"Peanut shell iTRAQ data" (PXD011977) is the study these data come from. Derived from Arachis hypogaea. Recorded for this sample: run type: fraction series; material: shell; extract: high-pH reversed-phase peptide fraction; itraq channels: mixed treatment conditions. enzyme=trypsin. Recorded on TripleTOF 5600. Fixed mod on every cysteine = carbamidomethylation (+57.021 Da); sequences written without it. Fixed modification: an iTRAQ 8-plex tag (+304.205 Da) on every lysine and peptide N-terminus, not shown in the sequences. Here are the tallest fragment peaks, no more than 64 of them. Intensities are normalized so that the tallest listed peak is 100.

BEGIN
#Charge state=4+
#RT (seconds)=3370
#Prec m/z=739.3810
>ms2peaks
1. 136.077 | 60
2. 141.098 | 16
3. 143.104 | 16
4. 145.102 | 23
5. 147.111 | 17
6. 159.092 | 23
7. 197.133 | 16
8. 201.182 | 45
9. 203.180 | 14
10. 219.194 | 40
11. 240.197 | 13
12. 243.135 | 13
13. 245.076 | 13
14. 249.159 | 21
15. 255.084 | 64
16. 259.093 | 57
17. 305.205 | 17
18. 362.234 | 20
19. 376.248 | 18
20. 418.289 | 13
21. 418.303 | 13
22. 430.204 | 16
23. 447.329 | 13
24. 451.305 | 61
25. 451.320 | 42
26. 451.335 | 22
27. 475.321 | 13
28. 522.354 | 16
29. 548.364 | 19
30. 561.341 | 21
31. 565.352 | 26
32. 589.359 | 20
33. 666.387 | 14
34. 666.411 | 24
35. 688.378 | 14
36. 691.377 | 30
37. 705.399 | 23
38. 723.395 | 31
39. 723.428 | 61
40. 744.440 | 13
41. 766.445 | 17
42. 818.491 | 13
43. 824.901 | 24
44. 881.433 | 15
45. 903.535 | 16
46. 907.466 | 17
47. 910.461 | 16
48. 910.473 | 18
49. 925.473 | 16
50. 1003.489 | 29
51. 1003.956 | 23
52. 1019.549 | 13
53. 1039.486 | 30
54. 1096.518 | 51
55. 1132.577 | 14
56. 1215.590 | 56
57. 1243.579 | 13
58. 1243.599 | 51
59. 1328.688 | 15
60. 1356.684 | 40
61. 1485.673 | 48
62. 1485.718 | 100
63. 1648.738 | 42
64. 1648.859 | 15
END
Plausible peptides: {"AQGPHDEGFLEYLEDIIGTNK": "99%"}
Calculated monoisotopic mass: 2953.5283 Da
Bonds covered: 13 of 20
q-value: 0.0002
Order not shown by the fragments: Q2-D6, E7-G8, E14-D15
Assigned peaks:
y(1): 451.320
y(2): 565.352
y(3): 666.411
y(4): 723.428
b(1): 376.248
b(6): 910.473
b(8): 1096.518
b(9): 1243.599
b(10): 1356.684
b(11): 1485.718
b(12)++: 824.901
b(13)++: 881.433
b(15)++: 1003.489
y(5)-H2O: 818.491
a(10): 1328.688
immonium Y: 136.077